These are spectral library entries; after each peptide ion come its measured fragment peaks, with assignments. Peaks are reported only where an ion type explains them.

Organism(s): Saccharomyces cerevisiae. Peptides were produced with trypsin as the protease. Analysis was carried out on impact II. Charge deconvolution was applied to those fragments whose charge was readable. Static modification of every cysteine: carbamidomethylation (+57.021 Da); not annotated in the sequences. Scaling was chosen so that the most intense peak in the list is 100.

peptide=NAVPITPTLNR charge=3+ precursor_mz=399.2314
Mz:272.139 height:13 id:y2-NH3
Mz:285.154 height:39 id:b3
Mz:382.212 height:14 id:b4
Mz:503.296 height:61 id:y4
Mz:582.341 height:13 id:y5-H2O
Mz:583.325 height:9 id:y5-NH3
Mz:600.348 height:100 id:y5
Mz:683.381 height:7 id:y6-H2O
Mz:701.395 height:17 id:y6
Certainty: 0.99